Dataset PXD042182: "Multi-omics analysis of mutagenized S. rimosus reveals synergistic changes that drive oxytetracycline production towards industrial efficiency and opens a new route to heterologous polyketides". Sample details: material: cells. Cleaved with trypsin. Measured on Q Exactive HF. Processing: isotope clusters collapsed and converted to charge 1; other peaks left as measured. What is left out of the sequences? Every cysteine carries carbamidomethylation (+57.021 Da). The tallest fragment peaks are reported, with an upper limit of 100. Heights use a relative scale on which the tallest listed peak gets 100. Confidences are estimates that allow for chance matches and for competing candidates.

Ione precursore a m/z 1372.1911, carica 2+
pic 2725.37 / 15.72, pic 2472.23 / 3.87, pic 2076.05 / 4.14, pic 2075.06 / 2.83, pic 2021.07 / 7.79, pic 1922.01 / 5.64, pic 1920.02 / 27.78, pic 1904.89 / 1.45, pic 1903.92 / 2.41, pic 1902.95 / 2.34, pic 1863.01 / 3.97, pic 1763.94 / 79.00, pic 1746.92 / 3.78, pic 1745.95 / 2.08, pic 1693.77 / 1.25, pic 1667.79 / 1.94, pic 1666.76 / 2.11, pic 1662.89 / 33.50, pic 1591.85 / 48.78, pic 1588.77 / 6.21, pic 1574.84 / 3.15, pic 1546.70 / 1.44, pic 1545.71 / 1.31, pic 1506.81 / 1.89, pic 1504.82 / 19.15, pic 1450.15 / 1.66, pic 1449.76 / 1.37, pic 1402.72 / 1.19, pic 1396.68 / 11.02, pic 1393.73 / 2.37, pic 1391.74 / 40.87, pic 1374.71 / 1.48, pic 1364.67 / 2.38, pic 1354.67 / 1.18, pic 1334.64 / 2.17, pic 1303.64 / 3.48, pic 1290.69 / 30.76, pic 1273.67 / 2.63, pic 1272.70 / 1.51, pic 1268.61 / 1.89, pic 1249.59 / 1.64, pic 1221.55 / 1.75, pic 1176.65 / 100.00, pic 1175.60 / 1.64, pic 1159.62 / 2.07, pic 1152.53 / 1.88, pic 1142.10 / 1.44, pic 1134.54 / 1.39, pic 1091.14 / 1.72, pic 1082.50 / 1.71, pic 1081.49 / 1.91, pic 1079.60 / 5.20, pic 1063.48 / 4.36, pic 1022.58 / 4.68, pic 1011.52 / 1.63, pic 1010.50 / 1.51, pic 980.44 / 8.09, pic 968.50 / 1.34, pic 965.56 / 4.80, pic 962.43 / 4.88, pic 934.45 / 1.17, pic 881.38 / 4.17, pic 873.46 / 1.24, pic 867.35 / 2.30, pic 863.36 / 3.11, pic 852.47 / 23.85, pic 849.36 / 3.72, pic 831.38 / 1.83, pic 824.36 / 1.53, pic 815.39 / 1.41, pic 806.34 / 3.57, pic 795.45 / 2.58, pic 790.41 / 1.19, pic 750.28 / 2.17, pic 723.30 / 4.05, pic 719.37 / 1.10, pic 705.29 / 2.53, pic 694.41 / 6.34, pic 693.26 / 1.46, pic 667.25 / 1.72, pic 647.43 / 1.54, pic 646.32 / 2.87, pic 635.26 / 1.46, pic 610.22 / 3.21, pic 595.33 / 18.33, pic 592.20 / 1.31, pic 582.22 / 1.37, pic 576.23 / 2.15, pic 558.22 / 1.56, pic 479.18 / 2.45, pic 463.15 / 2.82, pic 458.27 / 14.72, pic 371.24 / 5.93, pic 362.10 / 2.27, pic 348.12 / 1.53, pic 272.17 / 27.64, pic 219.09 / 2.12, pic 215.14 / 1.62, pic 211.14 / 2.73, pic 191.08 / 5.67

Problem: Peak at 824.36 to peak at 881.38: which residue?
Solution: With a residue mass of 57.02, glycine (G) matches the gap of 57.02.

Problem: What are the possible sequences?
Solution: LTMDDFTGVTASLTNPGGIGTVHSVPR - 0.99

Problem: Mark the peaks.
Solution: 215.14 is b2 | 272.17 is y2 | 348.12 is internal-TMD | 362.10 is internal-MDD | 371.24 is y3 | 458.27 is y4 | 463.15 is internal-TMDD | 479.18 is internal-DDFT | 558.22 is b5-H2O | 576.23 is b5 | 595.33 is y5 | 694.41 is y6 | 705.29 is b6-H2O | 723.30 is b6 | 795.45 is y7 | 806.34 is b7-H2O | 824.36 is b7 | 852.47 is y8 | 863.36 is b8-H2O | 873.46 is y18-H2O++ | 881.38 is b8 | 962.43 is b9-H2O | 965.56 is y9 | 980.44 is b9 | 1022.58 is y10 | 1063.48 is b10-H2O | 1079.60 is y11 | 1081.49 is b10 | 1134.54 is b23-H2O++ | 1142.10 is y23++ | 1152.53 is b11 | 1159.62 is y12-NH3 | 1176.65 is y12 | 1221.55 is b12-H2O | 1272.70 is y13-H2O | 1273.67 is y13-NH3 | 1290.69 is y13 | 1334.64 is b13-H2O | 1374.71 is y14-NH3 | 1391.74 is y14 | 1504.82 is y15 | 1574.84 is y16-NH3 | 1591.85 is y16 | 1662.89 is y17 | 1745.95 is y18-H2O | 1746.92 is y18-NH3 | 1763.94 is y18 | 1863.01 is y19 | 1920.02 is y20 | 2021.07 is y21 | 2472.23 is b25

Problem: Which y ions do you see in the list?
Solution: y2, y3, y4, y5, y6, y7, y8, y9, y10, y11, y12, y13, y14, y15, y16, y17, y18, y19, y20, y21 and y23.

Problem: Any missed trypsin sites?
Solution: None.